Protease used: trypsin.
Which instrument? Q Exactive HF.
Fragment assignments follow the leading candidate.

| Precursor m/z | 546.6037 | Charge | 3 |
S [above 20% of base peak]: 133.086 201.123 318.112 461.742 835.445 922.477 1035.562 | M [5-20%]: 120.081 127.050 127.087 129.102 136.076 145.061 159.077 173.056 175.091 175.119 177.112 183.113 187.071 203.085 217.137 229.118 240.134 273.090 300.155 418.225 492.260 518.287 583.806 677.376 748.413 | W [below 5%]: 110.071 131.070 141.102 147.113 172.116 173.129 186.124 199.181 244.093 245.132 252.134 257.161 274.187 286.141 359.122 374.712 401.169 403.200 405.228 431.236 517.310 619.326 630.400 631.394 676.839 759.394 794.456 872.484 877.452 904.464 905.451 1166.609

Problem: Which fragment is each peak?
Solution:
- y1 +R, 175.119
- y2 +V, 274.187
- y3 +M, 405.228
- y4 +S, 492.260
- y5 +K(cam), 677.376
- y6 +A, 748.413
- y6²⁺, 374.712
- y7 +S, 835.445
- y7²⁺, 418.225
- y8 +S, 922.477
- y8²⁺, 461.742
- y9 +I, 1035.562
- y9²⁺, 518.287
- y10 +M, 1166.609
- y10²⁺, 583.806
- y11²⁺ +A, 619.326
- y12²⁺ +D, 676.839
- b2 +GD, 173.056
- b3 +I, 286.141
- b4 +D, 401.169
- y2-NH3, 257.161
- y8-H2O, 904.464
- y8-NH3, 905.451
- a2, 145.061
- int SA, 159.077
- int IS-CO, 173.129
- int AM-CO, 175.091
- int IS-H2O, 183.113
- int DA, 187.071
- int IS, 201.123
- int AM, 203.085
- int MI-CO, 217.137
- int DI, 229.118
- int MI, 245.132
- int IDA, 300.155
- int DAM, 318.112
- int AMIS, 403.200

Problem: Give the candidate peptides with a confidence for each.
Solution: GDIDAMISSAK(cam)SMVR
Probability: 90%

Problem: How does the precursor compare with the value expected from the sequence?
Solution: The m/z calculates to 546.6044, so the error is -1.2 ppm.